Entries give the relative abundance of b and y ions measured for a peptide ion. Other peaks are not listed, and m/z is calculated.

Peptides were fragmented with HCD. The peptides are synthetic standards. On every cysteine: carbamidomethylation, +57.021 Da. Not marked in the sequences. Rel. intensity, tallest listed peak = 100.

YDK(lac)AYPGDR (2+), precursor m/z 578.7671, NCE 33
175.1190 , 36 [y1]; 222.6137 , 1 [y4(2+)]; 279.0975 , 8 [b2]; 290.1459 , 1 [y2]; 347.1674 , 5 [y3]; 439.7220 , 5 [y7(2+)]; 444.2201 , 100 [y4]; 479.2137 , 38 [b3]; 497.2354 , 1 [y8(2+)]; 550.2507 , 10 [b4];
607.2834 , 66 [y5]; 678.3206 , 90 [y6]; 713.3141 , 1 [b5]; 878.4366 , 43 [y7]; 993.4636 , 31 [y8]

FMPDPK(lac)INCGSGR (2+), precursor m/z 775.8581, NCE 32
175.1190 , 100 [y1]; 232.1404 , 24 [y2]; 279.1162 , 55 [b2]; 319.1725 , 16 [y3]; 376.1939 , 18 [y4]; 394.6860 , 4 [b6(2+)]; 451.2280 , 13 [b7(2+)]; 588.2648 , 3 [b9(2+)]; 636.8037 , 4 [y11(2+)]; 660.2916 , 2 [b11(2+)];
688.8023 , 3 [b12(2+)]; 702.3239 , 8 [y12(2+)]; 763.3516 , 33 [y7]; 788.3647 , 2 [b6]; 1175.5223 , 1 [b9]; 1175.5474 , 1 [y10]

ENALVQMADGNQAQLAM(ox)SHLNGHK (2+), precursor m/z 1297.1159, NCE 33
244.0928 , 25 [b2]; 315.1299 , 100 [b3]; 341.1932 , 9 [y3]; 428.2140 , 52 [b4]; 455.2361 , 11 [y4]; 527.2824 , 21 [b5]; 568.3202 , 11 [y5]; 705.3791 , 15 [y6]; 786.3815 , 11 [b7]; 792.4111 , 24 [y7];
939.4465 , 8 [y8]; 1010.4836 , 20 [y9]; 1123.5677 , 9 [y10]; 1251.6262 , 14 [y11]; 1621.7864 , 10 [y15]

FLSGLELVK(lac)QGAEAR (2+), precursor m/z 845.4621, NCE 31
175.1190 , 23 [y1]; 246.1561 , 33 [y2]; 261.1598 , 46 [b2]; 348.1918 , 8 [b3]; 375.1987 , 16 [y3]; 405.2133 , 21 [b4]; 446.2358 , 10 [y4]; 465.7538 , 2 [y8(2+)]; 503.2572 , 53 [y5]; 518.2973 , 8 [b5];
522.2958 , 2 [y9(2+)]; 631.3158 , 58 [y6]; 647.3399 , 20 [b6]; 658.3665 , 4 [b12(2+)]; 671.8699 , 1 [y12(2+)]; 760.4240 , 10 [b7]; 831.4319 , 100 [y7]; 859.4924 , 2 [b8]; 930.5003 , 79 [y8]; 1043.5844 , 62 [y9];
1172.6270 , 68 [y10]; 1187.6670 , 1 [b10]; 1244.6885 , 1 [b11]; 1285.7111 , 12 [y11]; 1315.7256 , 1 [b12]; 1342.7325 , 14 [y12]; 1429.7645 , 42 [y13]; 1444.7682 , 1 [b13]; 1542.8486 , 1 [y14]

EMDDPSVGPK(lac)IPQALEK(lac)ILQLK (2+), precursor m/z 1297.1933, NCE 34
147.1128 , 5 [y1]; 260.1969 , 7 [y2]; 261.0904 , 3 [b2]; 388.2554 , 7 [y3]; 491.1442 , 10 [b4]; 501.3395 , 13 [y4]; 588.1970 , 3 [b5]; 614.4236 , 8 [y5]; 675.2290 , 6 [b6]; 676.9110 , 2 [y11(2+)];
774.2974 , 17 [b7]; 814.5397 , 12 [y6]; 831.3189 , 9 [b8]; 943.5823 , 9 [y7]; 1056.6664 , 5 [y8]; 1127.7035 , 6 [y9]; 1128.4878 , 4 [b10]; 1352.8148 , 100 [y11]; 1465.8988 , 9 [y12]; 1763.0677 , 10 [y14];
1820.0891 , 26 [y15]

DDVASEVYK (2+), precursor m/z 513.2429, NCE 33
147.1128 , 49 [y1]; 231.0612 , 45 [b2]; 310.1761 , 47 [y2]; 330.1296 , 14 [b3]; 409.2445 , 15 [y3]; 538.2871 , 7 [y4]; 625.3192 , 40 [y5]; 696.3563 , 100 [y6]; 795.4247 , 29 [y7]

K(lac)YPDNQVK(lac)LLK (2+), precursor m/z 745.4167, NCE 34
147.1128 , 31 [y1]; 260.1969 , 7 [y2]; 364.1867 , 13 [b2]; 373.2809 , 5 [y3]; 461.2395 , 5 [b3]; 563.8270 , 31 [y9(2+)]; 573.3970 , 24 [y4]; 645.3586 , 4 [y10(2+)]; 672.4655 , 10 [y5]; 914.5670 , 14 [y7];
1029.5939 , 17 [y8]; 1126.6466 , 100 [y9]

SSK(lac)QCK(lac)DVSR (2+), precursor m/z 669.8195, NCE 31
175.0713 , 27 [b2]; 175.1190 , 69 [y1]; 262.1510 , 100 [y2]; 361.2194 , 61 [y3]; 375.1874 , 60 [b3]; 418.7002 , 1 [y6(2+)]; 476.2463 , 62 [y4]; 503.2460 , 22 [b4]; 539.2477 , 1 [b8(2+)]; 626.3035 , 1 [y9(2+)];
676.3624 , 78 [y5]; 836.3931 , 1 [y6]; 863.3928 , 1 [b6]

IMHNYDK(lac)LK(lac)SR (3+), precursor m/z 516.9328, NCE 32
175.1190 , 15 [y1]; 231.6372 , 9 [y3(2+)]; 248.6205 , 1 [b4(2+)]; 262.1510 , 48 [y2]; 288.1792 , 7 [y4(2+)]; 330.1521 , 1 [b5(2+)]; 382.1907 , 14 [b3]; 387.6656 , 3 [b6(2+)]; 388.2372 , 5 [y5(2+)]; 445.7507 , 1 [y6(2+)];
462.2671 , 100 [y3]; 487.7237 , 6 [b7(2+)]; 496.2337 , 8 [b4]; 544.2657 , 1 [b8(2+)]; 575.3511 , 64 [y4]; 584.3038 , 1 [y8(2+)]; 644.3237 , 2 [b9(2+)]; 652.8333 , 4 [y9(2+)]; 659.2970 , 10 [b5]; 718.3536 , 6 [y10(2+)];
774.3239 , 16 [b6]; 775.4672 , 15 [y5]; 890.4942 , 4 [y6]; 974.4400 , 15 [b7]; 1053.5575 , 2 [y7]; 1087.5240 , 6 [b8]; 1167.6005 , 5 [y8]

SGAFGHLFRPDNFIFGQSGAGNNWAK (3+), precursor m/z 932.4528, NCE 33
145.0608 , 16 [b2]; 147.1128 , 55 [y1]; 218.1499 , 48 [y2]; 404.2292 , 25 [y3]; 518.2722 , 42 [y4]; 632.3151 , 22 [y5]; 689.3365 , 45 [y6]; 817.3951 , 57 [y8]; 817.3992 , 57 [b8]; 904.4272 , 100 [y9];
1089.5072 , 90 [y11]; 1236.5756 , 90 [y12]

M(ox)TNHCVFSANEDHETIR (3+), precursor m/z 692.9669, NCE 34
175.1190 , 100 [y1]; 249.0903 , 11 [b2]; 288.2030 , 10 [y2]; 328.1797 , 32 [y5(2+)]; 385.6932 , 12 [y6(2+)]; 389.2507 , 41 [y3]; 500.1922 , 9 [b4]; 507.2360 , 20 [y8(2+)]; 518.2933 , 43 [y4]; 542.7545 , 13 [y9(2+)];
586.2706 , 18 [y10(2+)]; 655.3522 , 83 [y5]; 659.8047 , 17 [y11(2+)]; 770.3792 , 54 [y6]; 899.4218 , 37 [y7]; 1013.4647 , 46 [y8]; 1084.5018 , 26 [y9]; 1171.5338 , 35 [y10]; 1318.6022 , 18 [y11]; 1417.6707 , 9 [y12]

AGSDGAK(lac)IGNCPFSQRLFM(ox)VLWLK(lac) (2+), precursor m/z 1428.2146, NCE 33
129.0659 , 1 [b2]; 332.2180 , 1 [y2]; 388.1463 , 30 [b5]; 459.1834 , 100 [b6]; 659.2995 , 48 [b7]; 772.3835 , 13 [b8]; 829.4050 , 7 [b9]; 1099.0685 , 10 [y17(2+)]